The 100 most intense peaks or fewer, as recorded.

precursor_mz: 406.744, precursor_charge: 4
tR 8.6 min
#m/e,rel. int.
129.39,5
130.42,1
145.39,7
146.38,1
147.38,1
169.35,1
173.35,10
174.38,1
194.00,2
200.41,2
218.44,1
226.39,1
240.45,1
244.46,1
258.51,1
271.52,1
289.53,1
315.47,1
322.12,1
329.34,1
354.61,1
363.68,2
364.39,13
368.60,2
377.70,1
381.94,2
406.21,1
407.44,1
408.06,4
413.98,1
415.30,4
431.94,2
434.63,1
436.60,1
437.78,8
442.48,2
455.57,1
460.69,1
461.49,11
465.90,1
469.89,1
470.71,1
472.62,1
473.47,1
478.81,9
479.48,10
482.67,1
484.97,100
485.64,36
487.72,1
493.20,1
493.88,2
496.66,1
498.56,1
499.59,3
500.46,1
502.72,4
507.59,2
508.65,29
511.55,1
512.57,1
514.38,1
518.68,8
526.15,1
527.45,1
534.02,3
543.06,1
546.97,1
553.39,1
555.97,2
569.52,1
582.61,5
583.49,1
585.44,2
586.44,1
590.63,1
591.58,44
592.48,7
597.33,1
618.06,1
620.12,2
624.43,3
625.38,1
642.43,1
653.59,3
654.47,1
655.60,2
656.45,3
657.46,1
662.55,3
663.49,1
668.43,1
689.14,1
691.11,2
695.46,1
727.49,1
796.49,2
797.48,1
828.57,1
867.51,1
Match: TAAAKPAGKTAAAKPAAK
Conf.: 0.99
Runners-up: nothing close
Mods: none | Formula: C71H126N22O21 | Calculated mass: 1622.9468 Da | Cleavages seen: 7 of 17 | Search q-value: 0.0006 | Protein match: Polyhydroxyalkanoate granule-associated protein GA2 (PP_5007, Q88D21) | Residues: 169-186 | Taxon: Pseudomonas putida | Observed mass: 1622.947 Da
What each peak is:
173.35: b2
364.39: y8 2+
478.81: y10 2+
484.97: b11 2+ or y16 3+
508.65: y17 3+
534.02: y12-H2O 2+
591.58: y13 2+
655.60: y14 2+
656.45: y7
657.46: y7 M+1

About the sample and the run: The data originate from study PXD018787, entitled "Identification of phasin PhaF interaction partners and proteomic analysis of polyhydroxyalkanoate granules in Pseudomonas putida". Material from Pseudomonas putida KT2440 was analysed. Enzyme: trypsin. MS/MS on LTQ Orbitrap Velos, fragmentation by CID. Fragment masses are of low resolution, good to about 0.5 m/z.